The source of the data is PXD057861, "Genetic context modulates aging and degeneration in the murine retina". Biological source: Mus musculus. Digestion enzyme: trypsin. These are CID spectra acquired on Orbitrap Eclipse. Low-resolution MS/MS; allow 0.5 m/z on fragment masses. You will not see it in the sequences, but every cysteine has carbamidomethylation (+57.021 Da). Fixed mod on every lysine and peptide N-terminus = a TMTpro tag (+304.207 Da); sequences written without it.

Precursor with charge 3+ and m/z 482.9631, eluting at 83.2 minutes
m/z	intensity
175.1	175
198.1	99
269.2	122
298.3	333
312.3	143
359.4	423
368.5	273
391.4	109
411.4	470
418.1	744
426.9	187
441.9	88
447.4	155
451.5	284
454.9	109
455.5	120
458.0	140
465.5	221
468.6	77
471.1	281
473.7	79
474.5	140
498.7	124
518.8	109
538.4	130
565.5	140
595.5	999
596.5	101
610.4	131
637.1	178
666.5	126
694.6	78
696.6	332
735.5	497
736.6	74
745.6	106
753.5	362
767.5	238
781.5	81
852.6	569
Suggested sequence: LFTSVIAVHR
Confidence: 0.99
Lower-ranked matches: none found
Calculated monoisotopic mass: 1445.8679 Da; Error: -0.3 ppm; Bonds covered: 7 of 9; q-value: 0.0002; Protein's organism: Mus musculus; Observed mass: 1445.867 Da; Residues the ladder does not order: L1-F2, I6-A7
Peak labels: 175.1 [y(1)+], 298.3 [y(5)++], 312.3 [y(2)+], 391.4 [y(7)++], 411.4 [y(3)+], 418.1 [b(5)-H2O++ or b(1)+], 426.9 [b(5)++], 441.9 [y(8)++], 474.5 [b(6)-H2O++], 518.8 [b(7)++], 565.5 [b(2)+], 595.5 [y(5)+], 596.5 [y(5)+ M+1], 637.1 [b(9)++], 666.5 [b(3)+], 694.6 [y(6)+], 735.5 [b(4)-H2O+], 736.6 [b(4)-H2O+ M+1], 753.5 [b(4)+], 781.5 [y(7)+], 852.6 [b(5)+]